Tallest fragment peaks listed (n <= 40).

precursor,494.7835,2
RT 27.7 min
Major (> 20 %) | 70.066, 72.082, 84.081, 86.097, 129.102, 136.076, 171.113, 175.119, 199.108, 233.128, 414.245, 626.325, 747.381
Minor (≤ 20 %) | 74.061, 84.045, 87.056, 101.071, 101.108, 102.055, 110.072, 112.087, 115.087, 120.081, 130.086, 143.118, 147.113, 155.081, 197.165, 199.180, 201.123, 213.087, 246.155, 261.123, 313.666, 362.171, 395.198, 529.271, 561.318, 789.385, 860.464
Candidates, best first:
1) KIGEAMLAR, probability 0.99
Formula: C42H77N13O12S | Calculated mass: 987.5535 Da | Explained intensity: 29% | Observed mass: 987.552 Da | Residues the ladder does not order: G3-E4, A5-L7
What each peak is:
mz,ion
84.05,immonium E-H2O
84.08,immonium K-NH3
86.10,immonium L/I
101.11,a1
102.06,immonium E
112.09,immonium R-NH3
175.12,y1
246.16,y2
561.32,y5
747.38,y7
860.46,y8
Likely co-fragmented peptide: TPYPDPAAR (2+), giving b2 199.11, b3 362.17, y4 414.25, y5 529.27, y6 626.33, y7 789.39

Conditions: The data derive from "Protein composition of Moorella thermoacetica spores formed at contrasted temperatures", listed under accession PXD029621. In terms of species, the sample is from Moorella thermoacetica ATCC 39073. Conditions of this sample: strain: ATCC 39073; material: spores; treatment: sporulation at 55 °C; medium: meat liver agar; extract: total spore protein extract. The sample was digested using trypsin. Fragmentation by HCD; spectra measured on Exactive Plus.